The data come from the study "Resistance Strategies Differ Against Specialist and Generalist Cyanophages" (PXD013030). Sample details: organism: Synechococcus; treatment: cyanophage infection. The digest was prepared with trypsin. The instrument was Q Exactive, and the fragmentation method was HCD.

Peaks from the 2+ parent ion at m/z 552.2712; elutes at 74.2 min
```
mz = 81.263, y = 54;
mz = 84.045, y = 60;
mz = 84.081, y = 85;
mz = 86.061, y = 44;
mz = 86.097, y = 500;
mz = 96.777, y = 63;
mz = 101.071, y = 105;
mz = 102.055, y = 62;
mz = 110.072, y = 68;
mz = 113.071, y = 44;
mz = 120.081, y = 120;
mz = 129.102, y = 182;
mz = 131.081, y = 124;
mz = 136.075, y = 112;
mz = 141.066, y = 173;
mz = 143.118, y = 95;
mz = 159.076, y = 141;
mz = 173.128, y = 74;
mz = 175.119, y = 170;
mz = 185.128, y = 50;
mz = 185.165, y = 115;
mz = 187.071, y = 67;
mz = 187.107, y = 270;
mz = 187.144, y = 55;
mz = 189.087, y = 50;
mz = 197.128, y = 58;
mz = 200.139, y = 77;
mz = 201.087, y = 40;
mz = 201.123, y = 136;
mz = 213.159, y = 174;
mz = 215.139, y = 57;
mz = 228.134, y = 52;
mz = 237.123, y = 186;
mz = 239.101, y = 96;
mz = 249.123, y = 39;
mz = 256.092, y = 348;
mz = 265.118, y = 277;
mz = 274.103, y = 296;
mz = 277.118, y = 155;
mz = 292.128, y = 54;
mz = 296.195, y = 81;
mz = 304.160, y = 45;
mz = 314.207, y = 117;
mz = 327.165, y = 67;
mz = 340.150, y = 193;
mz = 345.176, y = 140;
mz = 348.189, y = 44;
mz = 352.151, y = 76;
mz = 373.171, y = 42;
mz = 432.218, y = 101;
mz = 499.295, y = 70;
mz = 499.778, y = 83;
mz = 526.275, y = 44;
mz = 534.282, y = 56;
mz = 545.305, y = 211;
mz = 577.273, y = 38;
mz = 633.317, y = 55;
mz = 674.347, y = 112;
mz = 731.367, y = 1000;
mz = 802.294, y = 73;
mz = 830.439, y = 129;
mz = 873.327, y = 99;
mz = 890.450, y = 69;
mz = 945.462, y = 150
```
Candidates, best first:
  GTDVGELQER: 99%
Theoretical neutral mass: 1102.5255 Da
Precursor mass error: +2.2 ppm
Intensity explained: 50%
Cleavages seen: 8 of 9
Precursor neutral mass: 1102.528 Da
Residues whose order the peaks leave open: G1-T2
Peak labels:
- 84.045: immonium E-H2O
- 86.097: immonium L/I
- 101.071: immonium Q
- 102.055: immonium E
- 131.081: a_2
- 141.066: b_2-H2O
- 159.076: b_2
- 175.119: y_1
- 187.071: int GE
- 256.092: b_3-H2O
- 274.103: b_3
- 304.160: y_2
- 345.176: a_4
- 373.171: b_4
- 432.218: y_3
- 545.305: y_4
- 674.347: y_5
- 731.367: y_6
- 830.439: y_7
- 945.462: y_8